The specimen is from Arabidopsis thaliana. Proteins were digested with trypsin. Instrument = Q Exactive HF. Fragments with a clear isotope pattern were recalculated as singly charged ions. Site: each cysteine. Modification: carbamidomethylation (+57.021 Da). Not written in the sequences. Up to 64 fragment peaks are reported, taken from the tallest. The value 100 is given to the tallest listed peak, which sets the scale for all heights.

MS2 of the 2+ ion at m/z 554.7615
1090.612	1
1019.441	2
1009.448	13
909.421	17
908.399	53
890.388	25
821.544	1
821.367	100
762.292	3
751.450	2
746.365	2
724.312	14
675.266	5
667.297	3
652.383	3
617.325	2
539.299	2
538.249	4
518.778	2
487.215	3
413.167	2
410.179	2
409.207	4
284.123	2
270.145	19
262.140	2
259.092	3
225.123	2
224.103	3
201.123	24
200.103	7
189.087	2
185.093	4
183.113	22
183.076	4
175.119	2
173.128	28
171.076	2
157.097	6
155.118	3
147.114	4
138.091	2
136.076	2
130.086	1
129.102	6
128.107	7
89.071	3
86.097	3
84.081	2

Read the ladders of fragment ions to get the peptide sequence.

Precursor m/z 554.7615, charge 2+, neutral mass 1107.508 Da.

y-ion ladder, read starting at the C-terminus, from H2O plus a proton (19.018):
y1 147.114: +128.096 = K
y2 262.140: +115.026 = D
y3 409.207: +147.067 = F
y4 538.249: +129.042 = E
y5 667.297: +129.048 = E
y6 724.312: +57.015 = G
y7 821.367: +97.055 = P
y8 908.399: +87.032 = S
y9 1009.448: +101.049 = T
Step from the final y ion to the whole peptide (MH+): 99.07 = V

Record: peptide VTSPGEEFDK, matched; mass 1107.508 Da, calculated.

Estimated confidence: 99%
Ion assignments:
mz,ion
84.081,immonium K-NH3
129.102,y1-H2O
130.086,y1-NH3
147.114,y1
157.097,SP-CO internal
171.076,TS-H2O internal
173.128,a2
183.113,b2-H2O
185.093,SP internal
189.087,TS internal
201.123,b2
259.092,EE internal
262.140,y2
270.145,b3-H2O
284.123,PGE internal
409.207,y3
413.167,PGEE internal
538.249,y4
667.297,y5
675.266,PGEEFD internal
724.312,y6
821.367,y7
890.388,y8-H2O
908.399,y8
1009.448,y9